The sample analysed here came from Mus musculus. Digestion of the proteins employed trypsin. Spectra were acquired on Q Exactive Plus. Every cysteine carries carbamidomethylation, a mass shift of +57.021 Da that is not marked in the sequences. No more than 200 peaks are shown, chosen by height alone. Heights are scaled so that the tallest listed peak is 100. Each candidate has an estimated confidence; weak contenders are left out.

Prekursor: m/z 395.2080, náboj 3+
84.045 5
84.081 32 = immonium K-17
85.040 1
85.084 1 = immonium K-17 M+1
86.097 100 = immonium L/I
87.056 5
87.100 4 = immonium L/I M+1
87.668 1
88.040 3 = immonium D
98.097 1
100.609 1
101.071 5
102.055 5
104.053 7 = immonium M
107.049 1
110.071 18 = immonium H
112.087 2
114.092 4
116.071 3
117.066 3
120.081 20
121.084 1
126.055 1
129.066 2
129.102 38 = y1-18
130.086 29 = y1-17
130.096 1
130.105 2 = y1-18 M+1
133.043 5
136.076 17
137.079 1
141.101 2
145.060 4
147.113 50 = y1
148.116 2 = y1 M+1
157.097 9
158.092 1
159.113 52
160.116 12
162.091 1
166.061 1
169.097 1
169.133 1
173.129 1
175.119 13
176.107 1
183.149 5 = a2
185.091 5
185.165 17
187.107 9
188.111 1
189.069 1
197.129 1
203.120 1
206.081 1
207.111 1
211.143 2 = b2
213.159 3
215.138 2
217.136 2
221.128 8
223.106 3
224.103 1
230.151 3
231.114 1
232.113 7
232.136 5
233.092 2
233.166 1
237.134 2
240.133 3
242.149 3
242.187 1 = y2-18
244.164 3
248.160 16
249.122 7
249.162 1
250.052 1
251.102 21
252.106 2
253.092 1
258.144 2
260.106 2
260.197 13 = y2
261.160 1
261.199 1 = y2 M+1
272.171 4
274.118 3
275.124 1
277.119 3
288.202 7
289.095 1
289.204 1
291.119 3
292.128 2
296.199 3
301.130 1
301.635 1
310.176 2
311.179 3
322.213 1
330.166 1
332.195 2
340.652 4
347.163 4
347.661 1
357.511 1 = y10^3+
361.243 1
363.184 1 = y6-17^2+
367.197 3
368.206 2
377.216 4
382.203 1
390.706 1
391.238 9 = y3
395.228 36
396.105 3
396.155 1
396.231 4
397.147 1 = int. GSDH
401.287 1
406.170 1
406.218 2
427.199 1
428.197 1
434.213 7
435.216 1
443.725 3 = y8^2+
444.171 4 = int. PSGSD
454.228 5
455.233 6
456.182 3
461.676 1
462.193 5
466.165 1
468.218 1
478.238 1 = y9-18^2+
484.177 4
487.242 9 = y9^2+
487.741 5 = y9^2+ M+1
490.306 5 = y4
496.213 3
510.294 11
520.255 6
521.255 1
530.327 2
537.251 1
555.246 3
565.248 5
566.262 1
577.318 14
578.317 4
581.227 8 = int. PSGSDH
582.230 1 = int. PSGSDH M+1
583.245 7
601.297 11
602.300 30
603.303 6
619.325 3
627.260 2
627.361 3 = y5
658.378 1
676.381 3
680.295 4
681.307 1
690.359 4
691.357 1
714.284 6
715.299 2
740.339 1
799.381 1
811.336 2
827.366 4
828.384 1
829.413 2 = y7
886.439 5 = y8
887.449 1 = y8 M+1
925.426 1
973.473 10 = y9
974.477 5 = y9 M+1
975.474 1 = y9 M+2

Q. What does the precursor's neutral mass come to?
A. 1182.602 Da; that is (m/z − 1.00728) times 3.

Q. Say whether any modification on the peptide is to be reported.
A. None to report.

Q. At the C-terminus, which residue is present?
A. K (lysine).

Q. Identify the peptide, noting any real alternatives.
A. LPSGSDHVMLK, probability 99%